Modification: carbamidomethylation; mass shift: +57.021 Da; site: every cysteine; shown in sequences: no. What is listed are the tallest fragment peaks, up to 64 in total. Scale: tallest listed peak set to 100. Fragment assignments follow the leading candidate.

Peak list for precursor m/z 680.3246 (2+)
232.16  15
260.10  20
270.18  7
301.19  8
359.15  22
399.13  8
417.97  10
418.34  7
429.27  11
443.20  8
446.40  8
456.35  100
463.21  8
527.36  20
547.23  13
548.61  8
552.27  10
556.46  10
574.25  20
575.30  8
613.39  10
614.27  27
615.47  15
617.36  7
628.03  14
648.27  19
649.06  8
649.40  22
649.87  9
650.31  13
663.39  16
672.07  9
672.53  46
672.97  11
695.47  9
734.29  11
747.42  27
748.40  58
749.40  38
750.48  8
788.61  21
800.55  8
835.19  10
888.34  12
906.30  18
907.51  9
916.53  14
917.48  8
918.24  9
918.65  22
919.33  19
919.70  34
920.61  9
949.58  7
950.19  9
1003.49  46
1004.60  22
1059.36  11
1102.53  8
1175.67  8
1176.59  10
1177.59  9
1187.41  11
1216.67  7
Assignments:
- y2, 232.16
- y4, 418.34
- y5, 547.23
- y6, 648.27
- y7, 747.42
- b3, 301.19
- b5, 443.20
- b7, 613.39
Candidate peptides:
#1 GQDAAGIVTEDAGR - fairly high, 90%
Formula: C54H90N18O23
Theoretical neutral mass: 1358.6426 Da
Explained intensity: 10%
Bond coverage: 7 of 13
Protein match: Amidophosphoribosyltransferase (AB1Y20_022375, A0AB34JIM6)
Residues: 53-66
Taxon: Prymnesium parvum
Neutral mass: 1358.635 Da

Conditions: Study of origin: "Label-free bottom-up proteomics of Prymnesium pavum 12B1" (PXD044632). This sample is of Prymnesium parvum origin. Sample details: strain: 12B1; material: lyophilized cell pellet; extract: tryptic peptides (urea/SDS lysate). Protease used: trypsin. Run on Orbitrap Fusion, fragmented with CID. Low-resolution MS/MS; allow 0.5 m/z on fragment masses.